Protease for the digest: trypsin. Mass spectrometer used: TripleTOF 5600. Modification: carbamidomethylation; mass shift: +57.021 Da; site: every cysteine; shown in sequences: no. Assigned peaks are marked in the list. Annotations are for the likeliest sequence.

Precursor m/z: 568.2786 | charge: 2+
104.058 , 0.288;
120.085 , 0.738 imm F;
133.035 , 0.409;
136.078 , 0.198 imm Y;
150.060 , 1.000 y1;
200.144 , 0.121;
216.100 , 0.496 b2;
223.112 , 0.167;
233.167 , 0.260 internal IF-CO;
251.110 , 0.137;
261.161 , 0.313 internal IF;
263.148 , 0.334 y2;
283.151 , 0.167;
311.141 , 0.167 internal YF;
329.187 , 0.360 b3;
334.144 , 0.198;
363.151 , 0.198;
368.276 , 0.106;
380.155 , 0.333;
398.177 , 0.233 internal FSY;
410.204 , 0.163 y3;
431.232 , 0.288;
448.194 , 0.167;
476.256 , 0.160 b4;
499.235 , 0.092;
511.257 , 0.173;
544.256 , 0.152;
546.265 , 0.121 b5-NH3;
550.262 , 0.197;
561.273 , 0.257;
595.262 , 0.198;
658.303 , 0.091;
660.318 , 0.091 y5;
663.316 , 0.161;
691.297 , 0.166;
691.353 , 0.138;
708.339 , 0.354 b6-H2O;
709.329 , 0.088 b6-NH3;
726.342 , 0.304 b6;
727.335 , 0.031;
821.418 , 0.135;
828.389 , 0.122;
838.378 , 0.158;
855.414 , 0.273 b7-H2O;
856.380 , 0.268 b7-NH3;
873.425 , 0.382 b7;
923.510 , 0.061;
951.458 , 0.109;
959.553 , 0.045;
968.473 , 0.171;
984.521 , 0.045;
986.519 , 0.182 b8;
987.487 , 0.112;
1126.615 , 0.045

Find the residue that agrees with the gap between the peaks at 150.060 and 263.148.
Gap of 113.088 observed, consistent with residue mass 113.084 for leucine or isoleucine (L/I).

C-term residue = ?
Residue: methionine (M).

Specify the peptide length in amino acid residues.
Residue count: 9.

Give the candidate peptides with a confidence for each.
TNIFSYFLM 99%